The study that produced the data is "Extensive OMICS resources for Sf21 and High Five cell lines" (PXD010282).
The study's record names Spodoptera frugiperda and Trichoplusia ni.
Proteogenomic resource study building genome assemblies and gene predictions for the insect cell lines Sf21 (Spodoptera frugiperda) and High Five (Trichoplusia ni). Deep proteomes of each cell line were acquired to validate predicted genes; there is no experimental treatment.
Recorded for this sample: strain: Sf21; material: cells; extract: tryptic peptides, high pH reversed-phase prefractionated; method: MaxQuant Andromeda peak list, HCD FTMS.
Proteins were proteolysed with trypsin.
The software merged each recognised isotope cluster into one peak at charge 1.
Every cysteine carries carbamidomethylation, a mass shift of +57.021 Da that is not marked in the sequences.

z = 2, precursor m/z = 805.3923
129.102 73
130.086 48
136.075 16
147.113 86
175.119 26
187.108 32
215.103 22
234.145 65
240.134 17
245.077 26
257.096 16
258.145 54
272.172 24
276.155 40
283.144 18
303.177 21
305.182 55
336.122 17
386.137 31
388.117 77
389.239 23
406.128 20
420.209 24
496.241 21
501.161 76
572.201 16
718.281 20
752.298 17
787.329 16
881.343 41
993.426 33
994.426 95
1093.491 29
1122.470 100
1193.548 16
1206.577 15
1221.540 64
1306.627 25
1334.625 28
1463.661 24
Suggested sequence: DVATGRDYDEVLEK
Certainty: 90%
PTMs: none
Molecular formula: C68H108N18O27
Calculated monoisotopic mass: 1608.7631 Da
Error: +4.3 ppm
Explained intensity: 48%
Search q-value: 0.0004
Residues the ladder does not order: D1-V2, A3-D9
Peaks accounted for: [(147.113, "y1"), (276.155, "y2"), (389.239, "y3"), (215.103, "b2"), (993.426, "b9"), (1122.470, "b10"), (1221.540, "b11"), (1334.625, "b12"), (1463.661, "b13"), (129.102, "y1-18"), (130.086, "y1-17"), (1306.627, "y11-18"), (187.108, "a2"), (258.145, "a3"), (1193.548, "a11"), (245.077, "int(DE)"), (136.075, "Imm-Y")]